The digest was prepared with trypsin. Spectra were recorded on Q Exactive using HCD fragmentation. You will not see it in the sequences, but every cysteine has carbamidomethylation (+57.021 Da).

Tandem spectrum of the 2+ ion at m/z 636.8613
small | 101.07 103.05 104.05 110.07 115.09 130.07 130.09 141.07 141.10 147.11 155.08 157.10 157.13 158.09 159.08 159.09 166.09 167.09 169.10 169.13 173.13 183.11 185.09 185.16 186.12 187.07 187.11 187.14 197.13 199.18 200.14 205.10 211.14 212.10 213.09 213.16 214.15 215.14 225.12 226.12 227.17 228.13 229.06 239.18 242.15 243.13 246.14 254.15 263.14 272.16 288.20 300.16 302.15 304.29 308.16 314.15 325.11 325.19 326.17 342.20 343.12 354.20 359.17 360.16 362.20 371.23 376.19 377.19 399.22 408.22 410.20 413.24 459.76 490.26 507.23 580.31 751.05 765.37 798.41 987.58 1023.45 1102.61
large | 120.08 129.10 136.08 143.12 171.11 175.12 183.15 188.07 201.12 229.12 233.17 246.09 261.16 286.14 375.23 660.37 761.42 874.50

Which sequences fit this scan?
VADLLTGLDSLR - 99%

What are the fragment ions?
a2 143.12; y1-NH3 158.09; b2 171.11; y1 175.12; internal LTG-H2O 254.15; internal LTG 272.16; b3 286.14; y2 288.20; internal ADL 300.16; internal DLL 342.20; a4 371.23; y3 375.23; b4 399.22; internal ADLL 413.24; y4 490.26; y6 660.37; y7 761.42; y8 874.50; y9 987.58; y10 1102.61